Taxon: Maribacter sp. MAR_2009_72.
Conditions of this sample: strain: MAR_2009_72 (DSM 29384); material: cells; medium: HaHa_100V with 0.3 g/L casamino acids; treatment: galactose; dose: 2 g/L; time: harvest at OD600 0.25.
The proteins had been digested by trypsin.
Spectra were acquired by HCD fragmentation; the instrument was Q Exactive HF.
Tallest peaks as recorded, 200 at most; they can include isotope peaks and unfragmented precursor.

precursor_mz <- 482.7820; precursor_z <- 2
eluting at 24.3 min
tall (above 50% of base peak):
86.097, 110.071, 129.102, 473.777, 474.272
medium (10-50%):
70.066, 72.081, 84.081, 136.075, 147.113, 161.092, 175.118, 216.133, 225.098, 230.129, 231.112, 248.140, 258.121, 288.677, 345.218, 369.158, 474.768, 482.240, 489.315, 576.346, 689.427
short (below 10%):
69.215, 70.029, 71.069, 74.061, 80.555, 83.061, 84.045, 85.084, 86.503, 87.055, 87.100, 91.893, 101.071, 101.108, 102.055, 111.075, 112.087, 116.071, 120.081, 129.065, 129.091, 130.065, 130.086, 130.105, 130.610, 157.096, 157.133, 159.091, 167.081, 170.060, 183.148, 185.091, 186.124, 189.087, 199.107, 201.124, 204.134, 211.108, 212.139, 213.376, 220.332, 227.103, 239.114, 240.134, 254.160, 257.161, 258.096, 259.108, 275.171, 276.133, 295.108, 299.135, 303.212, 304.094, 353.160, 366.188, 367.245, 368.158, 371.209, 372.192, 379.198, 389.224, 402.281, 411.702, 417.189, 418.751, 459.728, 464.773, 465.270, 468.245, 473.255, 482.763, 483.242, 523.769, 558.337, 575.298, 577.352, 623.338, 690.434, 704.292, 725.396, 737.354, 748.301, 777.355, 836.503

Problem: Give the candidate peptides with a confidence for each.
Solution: QFLSSVKR
Match probability: 0.99

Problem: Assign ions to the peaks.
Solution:
immonium V: 72.081
immonium Q-17: 84.045
immonium K-17: 84.081
immonium K-17 13C: 85.084
immonium L/I: 86.097
immonium L/I 13C: 87.100
a1: 101.071
immonium K: 101.108
immonium R-17: 112.087
immonium F: 120.081
y1: 175.118
int LS: 201.124
a2: 248.140
b2-18: 258.121
b2-17: 259.108
b2: 276.133
y5(2+): 288.677
y2: 303.212
y6(2+): 345.218
b3-18: 371.209
b3-17: 372.192
y3: 402.281
y7(2+): 418.751
precursor-18(2+): 473.777
precursor-17(2+): 474.272
y4: 489.315
y5-18: 558.337
y5: 576.346
y5 13C: 577.352
y6: 689.427
y6 13C: 690.434
y7: 836.503